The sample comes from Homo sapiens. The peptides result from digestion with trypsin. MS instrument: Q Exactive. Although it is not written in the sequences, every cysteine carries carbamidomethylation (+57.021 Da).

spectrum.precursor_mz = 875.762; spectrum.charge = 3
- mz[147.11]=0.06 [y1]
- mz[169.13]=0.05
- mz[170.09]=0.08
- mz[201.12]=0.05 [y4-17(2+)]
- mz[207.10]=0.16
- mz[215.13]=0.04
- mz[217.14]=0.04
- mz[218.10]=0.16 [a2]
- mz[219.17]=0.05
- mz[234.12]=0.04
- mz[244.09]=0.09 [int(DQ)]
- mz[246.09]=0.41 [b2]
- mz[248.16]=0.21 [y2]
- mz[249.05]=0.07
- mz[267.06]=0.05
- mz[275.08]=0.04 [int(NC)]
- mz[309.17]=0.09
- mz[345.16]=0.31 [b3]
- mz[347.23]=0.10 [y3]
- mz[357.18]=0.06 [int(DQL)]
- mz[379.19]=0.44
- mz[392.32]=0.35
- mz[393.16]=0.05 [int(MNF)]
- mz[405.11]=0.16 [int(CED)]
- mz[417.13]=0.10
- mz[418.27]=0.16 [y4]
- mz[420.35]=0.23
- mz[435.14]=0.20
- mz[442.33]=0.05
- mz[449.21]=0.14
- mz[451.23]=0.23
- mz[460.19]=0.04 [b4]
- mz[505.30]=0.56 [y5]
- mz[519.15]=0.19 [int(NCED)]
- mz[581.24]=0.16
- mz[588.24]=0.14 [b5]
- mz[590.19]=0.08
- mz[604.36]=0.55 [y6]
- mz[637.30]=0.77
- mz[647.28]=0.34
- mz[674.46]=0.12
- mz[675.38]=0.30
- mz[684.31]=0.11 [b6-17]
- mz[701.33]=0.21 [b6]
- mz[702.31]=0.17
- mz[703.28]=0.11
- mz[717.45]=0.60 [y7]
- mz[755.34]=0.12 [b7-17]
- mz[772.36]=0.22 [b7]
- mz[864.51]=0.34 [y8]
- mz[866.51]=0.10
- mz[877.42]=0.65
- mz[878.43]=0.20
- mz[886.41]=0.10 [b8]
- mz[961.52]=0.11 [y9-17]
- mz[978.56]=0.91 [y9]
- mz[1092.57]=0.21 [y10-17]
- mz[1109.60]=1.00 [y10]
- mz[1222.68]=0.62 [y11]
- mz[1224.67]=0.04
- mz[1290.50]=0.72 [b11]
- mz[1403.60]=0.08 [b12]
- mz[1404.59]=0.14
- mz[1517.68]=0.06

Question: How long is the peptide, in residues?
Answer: Length: 23 residues.

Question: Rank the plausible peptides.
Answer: NMVDQLANCEDILMNFLVSAVTK
Assignment confidence: 99%

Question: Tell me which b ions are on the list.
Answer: b2, b3, b4, b5, b6, b7, b8, b11 and b12.

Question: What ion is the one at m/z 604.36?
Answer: Peak at m/z 604.36, assigned y6: the last 6 residues (VSAVTK), charge 1+.

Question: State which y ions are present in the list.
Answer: y1, y2, y3, y4, y5, y6, y7, y8, y9, y10 and y11.